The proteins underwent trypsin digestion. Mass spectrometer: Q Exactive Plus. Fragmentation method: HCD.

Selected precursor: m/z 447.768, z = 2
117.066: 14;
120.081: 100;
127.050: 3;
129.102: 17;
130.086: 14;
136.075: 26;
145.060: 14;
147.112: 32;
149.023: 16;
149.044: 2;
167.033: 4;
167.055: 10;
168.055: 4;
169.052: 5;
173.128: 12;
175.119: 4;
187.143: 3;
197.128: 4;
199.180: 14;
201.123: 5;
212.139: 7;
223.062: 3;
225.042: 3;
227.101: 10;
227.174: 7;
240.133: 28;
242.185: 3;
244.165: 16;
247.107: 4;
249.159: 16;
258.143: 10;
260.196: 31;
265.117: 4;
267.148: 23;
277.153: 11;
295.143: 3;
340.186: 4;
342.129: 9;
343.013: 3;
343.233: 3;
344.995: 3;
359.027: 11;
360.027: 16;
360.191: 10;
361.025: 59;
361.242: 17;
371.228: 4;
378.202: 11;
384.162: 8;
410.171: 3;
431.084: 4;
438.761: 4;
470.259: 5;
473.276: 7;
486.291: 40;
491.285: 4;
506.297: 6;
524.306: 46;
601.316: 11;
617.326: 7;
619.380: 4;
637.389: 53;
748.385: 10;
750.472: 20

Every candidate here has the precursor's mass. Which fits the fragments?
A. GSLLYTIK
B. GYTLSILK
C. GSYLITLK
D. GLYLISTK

A, sequence GSLLYTIK. Counting the matched b and y ions gives 9 for A, 2 for B, 5 for C and 1 for D.

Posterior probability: 0.99
Assignments: a(2) (117.07), b(2)-H2O (127.05), y(1)-H2O (129.10), y(1)-NH3 (130.09), Imm-Y (136.08), b(2) (145.06), y(1) (147.11), b(3)-H2O (240.13), y(2)-H2O (242.19), b(3) (258.14), y(2) (260.20), y(3)-H2O (343.23), int. LYT-H2O (360.19), y(3) (361.24), b(4) (371.23), int. LYT (378.20), precursor-H2O++ (438.76), int. LLYT (491.29), y(4)-H2O (506.30), y(4) (524.31), b(6)-H2O (617.33), y(5)-H2O (619.38), y(5) (637.39), y(6) (750.47)
Probably mixed in: FFDPEIK/2 at m/z 448.23, with b(2) (295.14), b(3) (410.17), y(4) (486.29), y(5) (601.32), y(6) (748.39)